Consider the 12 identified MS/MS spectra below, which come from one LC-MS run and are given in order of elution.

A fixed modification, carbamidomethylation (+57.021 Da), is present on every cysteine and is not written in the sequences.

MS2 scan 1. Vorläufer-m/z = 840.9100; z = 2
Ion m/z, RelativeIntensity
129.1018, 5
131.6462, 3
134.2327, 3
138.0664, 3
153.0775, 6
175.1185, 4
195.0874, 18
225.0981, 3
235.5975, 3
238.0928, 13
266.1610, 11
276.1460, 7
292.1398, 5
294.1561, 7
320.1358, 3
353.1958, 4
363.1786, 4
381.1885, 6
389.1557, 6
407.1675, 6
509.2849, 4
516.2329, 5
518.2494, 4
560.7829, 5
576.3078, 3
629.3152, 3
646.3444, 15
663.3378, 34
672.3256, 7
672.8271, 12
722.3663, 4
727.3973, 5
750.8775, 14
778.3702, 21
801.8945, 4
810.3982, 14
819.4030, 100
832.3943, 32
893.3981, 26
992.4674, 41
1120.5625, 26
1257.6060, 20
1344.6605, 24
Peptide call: (carb)-HGVSHKVDDSSGSIGR - 0.99
Elemental formula: C67H109N25O26 | Backbone bonds with an ion: 11 of 15 | Protein match: Glycine--tRNA ligase (GARS1, P41250)
Identified fragments: 175.12 (y1), 576.31 (y6), 663.34 (y7), 778.37 (y8), 893.40 (y9), 992.47 (y10), 1120.56 (y11), 560.78 (y11^2), 1257.61 (y12), 629.32 (y12^2), 1344.66 (y13), 672.83 (y13^2), 722.37 (y14^2), 750.88 (y15^2), 238.09 (b2), 672.33 (b6-NH3), 153.08 (a1), 832.39 (prec-NH3^2), 225.10 (internal SH), 266.16 (internal HK), 353.20 (internal SHK), 381.19 (internal GVSH)

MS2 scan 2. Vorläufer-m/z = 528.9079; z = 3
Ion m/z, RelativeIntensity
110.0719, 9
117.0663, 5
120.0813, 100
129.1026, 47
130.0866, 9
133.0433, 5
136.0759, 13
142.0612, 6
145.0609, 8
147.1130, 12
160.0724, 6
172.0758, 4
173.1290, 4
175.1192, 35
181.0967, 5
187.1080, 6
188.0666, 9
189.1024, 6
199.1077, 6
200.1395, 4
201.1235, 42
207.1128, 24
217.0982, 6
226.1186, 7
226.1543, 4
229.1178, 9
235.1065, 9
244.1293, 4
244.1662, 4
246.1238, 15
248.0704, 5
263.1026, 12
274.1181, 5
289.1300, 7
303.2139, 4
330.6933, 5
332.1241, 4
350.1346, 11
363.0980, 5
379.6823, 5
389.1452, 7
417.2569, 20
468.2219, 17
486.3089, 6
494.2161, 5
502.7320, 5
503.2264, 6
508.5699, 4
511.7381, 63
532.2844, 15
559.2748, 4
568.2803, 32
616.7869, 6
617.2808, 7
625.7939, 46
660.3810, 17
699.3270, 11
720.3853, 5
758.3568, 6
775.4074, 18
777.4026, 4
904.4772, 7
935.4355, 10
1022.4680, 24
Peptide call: (carb)-GSFDISCDKDNKR - 0.99
Elemental formula: C63H101N21O25S | Backbone bonds with an ion: 11 of 12 | Protein match: Cathelicidin antimicrobial peptide (CAMP, P49913)
Identified fragments: 175.12 (y1), 303.21 (y2), 417.26 (y3), 532.28 (y4), 660.38 (y5), 330.69 (y5^2), 775.41 (y6), 935.44 (y7), 468.22 (y7^2), 1022.47 (y8), 511.74 (y8^2), 568.28 (y9^2), 625.79 (y10^2), 699.33 (y11^2), 188.07 (b2), 502.73 (y8-H2O^2), 503.23 (y8-NH3^2), 559.27 (y9-H2O^2), 616.79 (y10-H2O^2), 617.28 (y10-NH3^2), 160.07 (a2), 173.13 (internal IS-CO), 201.12 (internal IS), 207.11 (internal SF-CO), 217.10 (internal SF-H2O), 229.12 (internal DI), 235.11 (internal SF), 244.13 (internal DK), 248.07 (internal SC), 263.10 (internal FD), 332.12 (internal SFD-H2O), 350.13 (internal SFD), 363.10 (internal SCD), 120.08 (immonium F), 133.04 (immonium C(cam))

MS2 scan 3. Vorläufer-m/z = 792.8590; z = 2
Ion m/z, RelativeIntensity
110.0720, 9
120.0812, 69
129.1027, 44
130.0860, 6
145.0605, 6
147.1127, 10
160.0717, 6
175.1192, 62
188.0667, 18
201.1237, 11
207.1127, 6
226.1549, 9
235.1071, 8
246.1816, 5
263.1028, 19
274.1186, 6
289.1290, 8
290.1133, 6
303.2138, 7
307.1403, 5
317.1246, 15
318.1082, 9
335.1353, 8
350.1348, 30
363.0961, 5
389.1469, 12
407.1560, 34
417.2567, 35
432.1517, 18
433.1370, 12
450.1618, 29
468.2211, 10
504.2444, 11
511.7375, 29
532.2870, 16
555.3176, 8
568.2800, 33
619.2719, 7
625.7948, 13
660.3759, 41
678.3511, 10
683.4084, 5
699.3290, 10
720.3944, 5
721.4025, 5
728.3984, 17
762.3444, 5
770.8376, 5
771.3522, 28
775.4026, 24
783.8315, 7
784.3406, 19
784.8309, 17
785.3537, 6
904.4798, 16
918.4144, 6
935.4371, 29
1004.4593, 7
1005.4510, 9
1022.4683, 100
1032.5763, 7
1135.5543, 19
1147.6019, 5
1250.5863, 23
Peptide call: (carb)-GSFDISCDKDNKR - 0.99
Elemental formula: C63H101N21O25S | Backbone bonds with an ion: 11 of 12 | Protein match: Cathelicidin antimicrobial peptide (CAMP, P49913)
Identified fragments: 175.12 (y1), 303.21 (y2), 417.26 (y3), 532.29 (y4), 660.38 (y5), 775.40 (y6), 935.44 (y7), 468.22 (y7^2), 1022.47 (y8), 511.74 (y8^2), 1135.55 (y9), 568.28 (y9^2), 1250.59 (y10), 625.79 (y10^2), 699.33 (y11^2), 188.07 (b2), 335.14 (b3), 450.16 (b4), 918.41 (y7-NH3), 1004.46 (y8-H2O), 1005.45 (y8-NH3), 317.12 (b3-H2O), 432.15 (b4-H2O), 160.07 (a2), 307.14 (a3), 784.34 (prec-NH3^2), 201.12 (internal IS), 207.11 (internal SF-CO), 235.11 (internal SF), 263.10 (internal FD), 350.13 (internal SFD), 363.10 (internal SCD), 120.08 (immonium F)

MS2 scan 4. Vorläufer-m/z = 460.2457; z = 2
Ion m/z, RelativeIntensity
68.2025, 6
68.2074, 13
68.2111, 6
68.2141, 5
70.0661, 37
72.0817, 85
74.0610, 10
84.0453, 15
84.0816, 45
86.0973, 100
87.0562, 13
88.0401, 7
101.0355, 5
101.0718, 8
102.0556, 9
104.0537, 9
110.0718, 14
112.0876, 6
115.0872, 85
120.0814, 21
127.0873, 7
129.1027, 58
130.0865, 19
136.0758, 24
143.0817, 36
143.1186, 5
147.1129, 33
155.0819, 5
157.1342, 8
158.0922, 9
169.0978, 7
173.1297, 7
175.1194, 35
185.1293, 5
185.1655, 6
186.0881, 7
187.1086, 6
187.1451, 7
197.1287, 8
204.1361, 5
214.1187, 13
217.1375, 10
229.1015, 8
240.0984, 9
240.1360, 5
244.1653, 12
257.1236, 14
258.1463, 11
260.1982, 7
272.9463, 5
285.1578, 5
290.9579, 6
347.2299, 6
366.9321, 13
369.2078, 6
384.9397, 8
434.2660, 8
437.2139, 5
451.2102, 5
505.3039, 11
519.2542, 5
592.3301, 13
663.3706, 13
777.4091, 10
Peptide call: (carb)-VNASASSLK - 0.99
Elemental formula: C37H66N12O15 | Backbone bonds with an ion: 8 of 8 | Protein match: Fascin (FSCN1, Q16658)
Identified fragments: 147.11 (y1), 260.20 (y2), 347.23 (y3), 434.27 (y4), 505.30 (y5), 592.33 (y6), 663.37 (y7), 777.41 (y8), 143.08 (b1), 257.12 (b2), 129.10 (y1-H2O), 130.09 (y1-NH3), 240.10 (b2-NH3), 115.09 (a1), 158.09 (internal NA-CO), 186.09 (internal NA), 72.08 (immonium V), 84.08 (immonium K-NH3), 86.10 (immonium L/I), 87.06 (immonium N)

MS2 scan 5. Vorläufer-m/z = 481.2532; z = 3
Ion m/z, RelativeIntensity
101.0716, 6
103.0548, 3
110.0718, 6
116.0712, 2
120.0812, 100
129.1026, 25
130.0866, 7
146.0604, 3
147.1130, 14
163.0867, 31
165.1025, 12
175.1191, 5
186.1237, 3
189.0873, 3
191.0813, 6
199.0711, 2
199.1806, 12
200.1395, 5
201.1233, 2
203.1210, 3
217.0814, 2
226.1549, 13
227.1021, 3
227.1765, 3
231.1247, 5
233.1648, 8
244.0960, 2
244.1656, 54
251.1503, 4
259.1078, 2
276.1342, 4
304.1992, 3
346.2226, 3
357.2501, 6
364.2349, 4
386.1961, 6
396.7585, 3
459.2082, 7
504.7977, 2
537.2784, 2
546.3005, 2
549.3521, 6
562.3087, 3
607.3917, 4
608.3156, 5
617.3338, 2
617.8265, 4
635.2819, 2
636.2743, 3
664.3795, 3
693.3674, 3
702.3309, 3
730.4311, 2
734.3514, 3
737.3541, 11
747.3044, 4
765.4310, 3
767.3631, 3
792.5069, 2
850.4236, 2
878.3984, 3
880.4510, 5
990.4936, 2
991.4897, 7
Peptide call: (carb)-FQDTDGKHLLPK - 0.99
Elemental formula: C64H100N18O20 | Backbone bonds with an ion: 8 of 11 | Protein match: 6-phosphogluconate dehydrogenase, decarboxylating (PGD, P52209)
Identified fragments: 147.11 (y1), 244.17 (y2), 357.25 (y3), 607.39 (y5), 304.20 (y5^2), 792.51 (y7), 396.76 (y7^2), 504.80 (y9^2), 562.31 (y10^2), 191.08 (b1), 129.10 (y1-H2O), 130.09 (y1-NH3), 226.15 (y2-H2O), 617.33 (y11-H2O^2), 617.83 (y11-NH3^2), 163.09 (a1), 186.12 (internal GK), 189.09 (internal DT-CO), 199.07 (internal DT-H2O), 199.18 (internal LL-CO), 217.08 (internal DT), 227.18 (internal LL), 251.15 (internal HL), 364.23 (internal HLL), 101.07 (immonium Q), 110.07 (immonium H), 120.08 (immonium F)

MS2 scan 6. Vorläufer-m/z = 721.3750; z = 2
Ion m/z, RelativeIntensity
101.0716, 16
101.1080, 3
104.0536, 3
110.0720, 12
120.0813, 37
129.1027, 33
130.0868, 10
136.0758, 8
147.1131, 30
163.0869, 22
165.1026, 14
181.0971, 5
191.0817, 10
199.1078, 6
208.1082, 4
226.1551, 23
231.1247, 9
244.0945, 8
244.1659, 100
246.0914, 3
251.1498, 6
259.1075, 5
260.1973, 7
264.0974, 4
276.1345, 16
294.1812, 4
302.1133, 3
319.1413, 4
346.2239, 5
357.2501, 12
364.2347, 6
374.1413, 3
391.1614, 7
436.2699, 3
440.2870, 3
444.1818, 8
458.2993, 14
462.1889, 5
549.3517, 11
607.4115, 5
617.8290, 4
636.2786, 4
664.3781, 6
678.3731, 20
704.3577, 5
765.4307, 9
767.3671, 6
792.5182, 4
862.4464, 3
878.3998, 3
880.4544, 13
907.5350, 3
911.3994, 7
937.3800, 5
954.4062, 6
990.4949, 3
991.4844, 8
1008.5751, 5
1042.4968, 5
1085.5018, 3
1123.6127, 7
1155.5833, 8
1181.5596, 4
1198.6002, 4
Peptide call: (carb)-FQDTDGKHLLPK - 0.99
Elemental formula: C64H100N18O20 | Backbone bonds with an ion: 6 of 11 | Protein match: 6-phosphogluconate dehydrogenase, decarboxylating (PGD, P52209)
Identified fragments: 147.11 (y1), 244.17 (y2), 357.25 (y3), 907.54 (y8), 1123.61 (y10), 191.08 (b1), 319.14 (b2), 1085.50 (b9), 129.10 (y1-H2O), 130.09 (y1-NH3), 226.16 (y2-H2O), 617.83 (y11-NH3^2), 302.11 (b2-NH3), 954.41 (b8-H2O), 1181.56 (b10-NH3), 163.09 (a1), 244.09 (internal QD), 251.15 (internal HL), 364.23 (internal HLL), 436.27 (internal GKHL), 101.07 (immonium Q), 101.11 (immonium K), 110.07 (immonium H), 120.08 (immonium F)

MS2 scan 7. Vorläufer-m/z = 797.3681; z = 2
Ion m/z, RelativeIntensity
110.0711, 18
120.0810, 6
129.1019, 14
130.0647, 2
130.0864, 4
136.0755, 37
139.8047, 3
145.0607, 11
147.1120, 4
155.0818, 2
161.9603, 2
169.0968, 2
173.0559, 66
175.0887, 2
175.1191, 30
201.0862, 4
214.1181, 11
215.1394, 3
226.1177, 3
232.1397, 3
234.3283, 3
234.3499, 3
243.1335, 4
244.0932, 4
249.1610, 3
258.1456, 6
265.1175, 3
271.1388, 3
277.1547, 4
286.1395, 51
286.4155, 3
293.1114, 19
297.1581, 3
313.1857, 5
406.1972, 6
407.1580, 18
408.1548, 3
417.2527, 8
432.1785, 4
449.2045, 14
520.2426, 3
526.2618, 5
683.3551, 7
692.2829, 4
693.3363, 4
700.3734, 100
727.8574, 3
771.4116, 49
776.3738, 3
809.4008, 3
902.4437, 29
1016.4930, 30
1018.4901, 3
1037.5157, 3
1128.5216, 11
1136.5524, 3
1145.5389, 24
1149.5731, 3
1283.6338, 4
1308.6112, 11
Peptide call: (carb)-EIYENMAPGENKR - 0.99
Elemental formula: C66H104N20O24S | Backbone bonds with an ion: 9 of 12 | Protein match: 26S proteasome non-ATPase regulatory subunit 2 (PSMD2, Q13200)
Identified fragments: 175.12 (y1), 417.25 (y3), 700.37 (y6), 771.41 (y7), 902.44 (y8), 1016.49 (y9), 1145.54 (y10), 1308.61 (y11), 173.06 (b1), 286.14 (b2), 449.20 (b3), 692.28 (b5), 1128.52 (y10-NH3), 145.06 (a1), 258.15 (a2), 155.08 (internal PG), 169.10 (internal AP), 226.12 (internal APG), 244.09 (internal EN), 249.16 (internal IY-CO), 265.12 (internal YE-CO), 277.15 (internal IY), 293.11 (internal YE), 406.20 (internal IYE), 407.16 (internal YEN), 520.24 (internal IYEN), 526.26 (internal PGENK), 136.08 (immonium Y)

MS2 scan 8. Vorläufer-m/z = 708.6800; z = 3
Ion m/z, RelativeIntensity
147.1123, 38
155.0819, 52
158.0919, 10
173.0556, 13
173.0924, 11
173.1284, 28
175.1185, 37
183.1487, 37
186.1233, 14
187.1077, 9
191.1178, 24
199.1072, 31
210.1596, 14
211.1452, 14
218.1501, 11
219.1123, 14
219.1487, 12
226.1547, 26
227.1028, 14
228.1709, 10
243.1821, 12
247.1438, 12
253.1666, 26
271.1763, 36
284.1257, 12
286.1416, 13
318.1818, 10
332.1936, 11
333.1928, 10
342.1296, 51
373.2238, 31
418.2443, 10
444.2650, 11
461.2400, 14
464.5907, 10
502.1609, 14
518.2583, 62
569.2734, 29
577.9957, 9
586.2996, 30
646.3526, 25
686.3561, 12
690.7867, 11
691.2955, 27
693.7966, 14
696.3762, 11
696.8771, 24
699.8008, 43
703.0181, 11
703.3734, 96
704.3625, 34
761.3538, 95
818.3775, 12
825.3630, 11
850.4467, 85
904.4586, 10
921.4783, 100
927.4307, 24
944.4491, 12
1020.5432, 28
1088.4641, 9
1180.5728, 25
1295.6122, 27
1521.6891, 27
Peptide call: (carb)-KVFANPEDCVAFGKGENAK - 0.99
Elemental formula: C92H142N26O30S | Backbone bonds with an ion: 16 of 18 | Protein match: Microsomal glutathione S-transferase 1 (MGST1, P10620)
Identified fragments: 147.11 (y1), 218.15 (y2), 332.19 (y3), 461.24 (y4), 518.26 (y5), 646.35 (y6), 703.37 (y7), 850.45 (y8), 921.48 (y9), 1020.54 (y10), 1180.57 (y11), 1295.61 (y12), 1521.69 (y14), 761.35 (y14^2), 818.38 (y15^2), 927.43 (y17^2), 271.18 (b2), 418.24 (b3), 944.45 (b8), 686.36 (y7-NH3), 904.46 (y9-NH3), 253.17 (b2-H2O), 586.30 (b5-NH3), 243.18 (a2), 186.12 (internal GK), 191.12 (internal FA-CO), 199.11 (internal PE-CO), 219.11 (internal FA), 219.15 (internal VF-CO), 227.10 (internal PE), 247.14 (internal VF), 318.18 (internal VFA), 333.19 (internal FGK), 342.13 (internal PED), 502.16 (internal PEDC)

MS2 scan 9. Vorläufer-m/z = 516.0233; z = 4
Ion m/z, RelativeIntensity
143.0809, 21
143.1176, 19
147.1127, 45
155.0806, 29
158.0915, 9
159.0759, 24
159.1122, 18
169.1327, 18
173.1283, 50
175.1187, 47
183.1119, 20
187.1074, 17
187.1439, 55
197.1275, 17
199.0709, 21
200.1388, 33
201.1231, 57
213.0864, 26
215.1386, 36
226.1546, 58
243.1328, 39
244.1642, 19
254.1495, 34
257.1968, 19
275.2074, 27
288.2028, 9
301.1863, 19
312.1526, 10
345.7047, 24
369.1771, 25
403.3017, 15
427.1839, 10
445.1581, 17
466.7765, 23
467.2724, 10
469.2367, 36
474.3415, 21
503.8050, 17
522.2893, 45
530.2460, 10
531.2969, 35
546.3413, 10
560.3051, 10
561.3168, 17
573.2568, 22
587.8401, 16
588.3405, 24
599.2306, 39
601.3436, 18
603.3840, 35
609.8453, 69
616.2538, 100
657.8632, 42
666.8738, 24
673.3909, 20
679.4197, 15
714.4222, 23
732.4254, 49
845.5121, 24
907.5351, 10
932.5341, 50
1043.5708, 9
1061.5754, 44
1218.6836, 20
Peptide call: (carb)-KVDDDLGTIESLEEAKKK - 0.99
Elemental formula: C87H149N23O34 | Backbone bonds with an ion: 12 of 17 | Protein match: Myosin-10 (MYH10, P35580)
Identified fragments: 147.11 (y1), 275.21 (y2), 403.30 (y3), 474.34 (y4), 603.38 (y5), 732.43 (y6), 845.51 (y7), 932.53 (y8), 466.78 (y8^2), 1061.58 (y9), 531.30 (y9^2), 587.84 (y10^2), 666.87 (y12^2), 616.25 (b5), 257.20 (y2-H2O), 714.42 (y6-H2O), 1043.57 (y9-H2O), 522.29 (y9-H2O^2), 657.86 (y12-H2O^2), 254.15 (b2-NH3), 369.18 (b3-NH3), 599.23 (b5-NH3), 159.08 (internal GT), 173.13 (internal SL-CO), 183.11 (internal SL-H2O), 187.14 (internal TI-CO), 197.13 (internal TI-H2O), 200.14 (internal AK), 201.12 (internal SL), 215.14 (internal TI), 243.13 (internal IE), 445.16 (internal VDDD)

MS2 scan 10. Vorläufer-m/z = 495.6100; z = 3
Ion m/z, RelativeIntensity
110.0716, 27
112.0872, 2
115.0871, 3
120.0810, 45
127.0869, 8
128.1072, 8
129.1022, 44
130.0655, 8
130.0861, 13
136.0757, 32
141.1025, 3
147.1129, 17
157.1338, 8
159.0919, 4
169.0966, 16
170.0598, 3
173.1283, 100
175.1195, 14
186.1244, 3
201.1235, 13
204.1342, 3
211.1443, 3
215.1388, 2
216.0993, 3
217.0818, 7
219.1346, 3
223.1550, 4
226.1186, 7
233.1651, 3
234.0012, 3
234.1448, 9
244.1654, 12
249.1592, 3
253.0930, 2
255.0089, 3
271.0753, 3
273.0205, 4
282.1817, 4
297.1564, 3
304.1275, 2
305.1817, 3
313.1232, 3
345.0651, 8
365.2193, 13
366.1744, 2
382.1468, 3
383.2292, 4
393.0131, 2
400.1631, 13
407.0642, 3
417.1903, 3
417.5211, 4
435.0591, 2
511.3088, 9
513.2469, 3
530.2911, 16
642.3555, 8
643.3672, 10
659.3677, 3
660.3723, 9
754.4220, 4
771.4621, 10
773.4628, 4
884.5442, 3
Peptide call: SIFDHIKLPQASK picked at isotope +1 - 0.90
Elemental formula: C68H110N18O19 | Backbone bonds with an ion: 9 of 12 | Protein match: Bcl-2-associated transcription factor 1 (BCLAF1, Q9NYF8)
Identified fragments: 147.11 (y1), 234.14 (y2), 305.18 (y3), 530.29 (y5), 643.37 (y6), 771.46 (y7), 884.54 (y8), 511.31 (y9^2), 642.36 (y11^2), 201.12 (b2), 129.10 (y1-H2O), 130.09 (y1-NH3), 173.13 (a2), 211.14 (internal LP), 226.12 (internal PQ), 253.09 (internal DH), 297.16 (internal PQA), 366.17 (internal DHI), 513.25 (internal IFDH), 110.07 (immonium H), 120.08 (immonium F)

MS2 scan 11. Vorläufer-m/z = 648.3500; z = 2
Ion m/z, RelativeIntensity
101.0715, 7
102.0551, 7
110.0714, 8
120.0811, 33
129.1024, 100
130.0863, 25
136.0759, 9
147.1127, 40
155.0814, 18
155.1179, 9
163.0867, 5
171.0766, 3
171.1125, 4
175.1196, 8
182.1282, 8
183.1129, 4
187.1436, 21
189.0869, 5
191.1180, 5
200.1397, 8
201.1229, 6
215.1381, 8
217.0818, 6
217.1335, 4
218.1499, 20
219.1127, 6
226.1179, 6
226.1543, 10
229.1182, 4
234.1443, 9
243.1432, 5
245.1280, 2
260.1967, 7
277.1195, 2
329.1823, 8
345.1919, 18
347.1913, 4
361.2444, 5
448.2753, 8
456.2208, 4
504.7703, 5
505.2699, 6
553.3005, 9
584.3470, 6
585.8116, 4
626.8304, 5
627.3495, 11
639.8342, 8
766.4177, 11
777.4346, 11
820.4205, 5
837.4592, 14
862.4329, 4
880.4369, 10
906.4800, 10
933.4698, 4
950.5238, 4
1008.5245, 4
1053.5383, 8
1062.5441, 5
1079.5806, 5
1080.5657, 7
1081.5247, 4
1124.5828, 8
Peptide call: (carb)-KAFEESLSTLK - 0.90
Elemental formula: C57H94N14O20 | Backbone bonds with an ion: 8 of 10 | Protein match: Endothelin-converting enzyme 1 (ECE1, P42892)
Identified fragments: 147.11 (y1), 260.20 (y2), 361.24 (y3), 448.28 (y4), 777.43 (y7), 906.48 (y8), 1053.54 (y9), 1124.58 (y10), 243.14 (b2), 129.10 (y1-H2O), 130.09 (y1-NH3), 226.12 (b2-NH3), 639.83 (prec-NH3^2), 102.06 (immonium E), 120.08 (immonium F)

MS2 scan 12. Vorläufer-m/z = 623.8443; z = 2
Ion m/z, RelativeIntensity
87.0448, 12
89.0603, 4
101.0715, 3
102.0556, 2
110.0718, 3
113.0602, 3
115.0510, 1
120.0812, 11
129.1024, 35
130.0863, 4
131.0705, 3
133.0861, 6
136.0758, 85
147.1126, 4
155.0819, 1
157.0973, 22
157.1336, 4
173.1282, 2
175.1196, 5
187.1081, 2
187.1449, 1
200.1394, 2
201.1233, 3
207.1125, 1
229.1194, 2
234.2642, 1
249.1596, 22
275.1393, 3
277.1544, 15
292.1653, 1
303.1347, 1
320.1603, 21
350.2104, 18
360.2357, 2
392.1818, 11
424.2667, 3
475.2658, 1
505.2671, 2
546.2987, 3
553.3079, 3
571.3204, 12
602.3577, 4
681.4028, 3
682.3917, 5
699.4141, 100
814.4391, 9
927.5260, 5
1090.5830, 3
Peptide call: (carb)-LYLDPGLREK - 0.99
Elemental formula: C56H91N15O17 | Backbone bonds with an ion: 6 of 9 | Protein match: Multifunctional procollagen lysine hydroxylase and glycosyltransferase LH3 (PLOD3, O60568)
Identified fragments: 147.11 (y1), 602.36 (y5), 699.41 (y6), 350.21 (y6^2), 814.44 (y7), 927.53 (y8), 1090.58 (y9), 157.10 (b1), 320.16 (b2), 130.09 (y1-NH3), 681.40 (y6-H2O), 682.39 (y6-NH3), 129.10 (a1), 292.17 (a2), 155.08 (internal PG), 201.12 (internal LD-CO), 229.12 (internal LD), 249.16 (internal YL-CO), 277.15 (internal YL), 392.18 (internal YLD), 424.27 (internal PGLR), 553.31 (internal PGLRE), 102.06 (immonium E), 136.08 (immonium Y)

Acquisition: Sample source (organism): Homo sapiens. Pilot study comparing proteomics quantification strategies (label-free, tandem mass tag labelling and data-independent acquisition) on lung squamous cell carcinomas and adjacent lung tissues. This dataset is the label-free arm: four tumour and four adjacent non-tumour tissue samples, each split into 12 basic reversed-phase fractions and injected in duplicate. Conditions of this sample: material: lung tissue; clinical group: lung squamous cell carcinoma tumor; method: label-free LC-MS/MS, Q Exactive, basic reversed-phase fractionation; fraction: bRPLC fraction 02. Proteolytic enzyme: trypsin. Fragmentation type: HCD.